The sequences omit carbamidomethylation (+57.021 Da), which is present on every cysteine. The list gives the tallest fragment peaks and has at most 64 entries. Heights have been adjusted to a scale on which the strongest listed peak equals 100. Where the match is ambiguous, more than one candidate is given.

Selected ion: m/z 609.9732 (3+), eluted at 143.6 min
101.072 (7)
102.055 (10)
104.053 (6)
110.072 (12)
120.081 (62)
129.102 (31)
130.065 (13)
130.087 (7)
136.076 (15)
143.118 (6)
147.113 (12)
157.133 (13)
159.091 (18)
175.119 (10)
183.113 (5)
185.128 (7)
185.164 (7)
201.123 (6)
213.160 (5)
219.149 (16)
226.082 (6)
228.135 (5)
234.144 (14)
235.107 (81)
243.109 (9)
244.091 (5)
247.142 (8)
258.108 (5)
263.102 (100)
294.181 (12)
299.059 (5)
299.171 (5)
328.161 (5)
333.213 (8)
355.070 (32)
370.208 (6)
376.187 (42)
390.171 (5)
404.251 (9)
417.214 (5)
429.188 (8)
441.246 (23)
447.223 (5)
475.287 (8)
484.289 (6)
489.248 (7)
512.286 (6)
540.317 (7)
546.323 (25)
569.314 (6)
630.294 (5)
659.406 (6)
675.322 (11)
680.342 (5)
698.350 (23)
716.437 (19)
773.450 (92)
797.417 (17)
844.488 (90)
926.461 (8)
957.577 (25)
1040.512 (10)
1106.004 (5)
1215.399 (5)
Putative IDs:
#1 VFNQWLNEVEQFFK 99%
PTMs: none | Bonds covered: 11 of 13 | Protein's organism: Mus musculus
Explained peaks: imm. Q (101.072); imm. E (102.055); imm. F (120.081); y1-H2O (129.102); y1-NH3 (130.087); y1 (147.113); imm. W (159.091); a2 (219.149); b2 (247.142); y2 (294.181); int NQW (429.188); y3 (441.246); b4 (489.248); y4 (569.314); b5 (675.322); y5-H2O (680.342); y5 (698.350); y6 (797.417); y7 (926.461); y8 (1040.512)
Likely interfering peptide: DFLAGGIAAAVSK (2+), giving y2 (234.144); b2 (263.102); y3 (333.213); b3 (376.187); y4 (404.251); b4 (447.223); y5 (475.287); y6 (546.323); y7 (659.406); y9 (773.450); y10 (844.488); y11 (957.577)

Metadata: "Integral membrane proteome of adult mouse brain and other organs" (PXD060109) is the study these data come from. The analysed material came from Mus musculus. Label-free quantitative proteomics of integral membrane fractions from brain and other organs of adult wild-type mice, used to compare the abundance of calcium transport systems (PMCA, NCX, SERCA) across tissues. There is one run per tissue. Conditions of this sample: genotype: wild type; material: heart; extract: integral membrane fraction (carbonate-extracted); time: adult. Proteins were subjected to digestion with trypsin.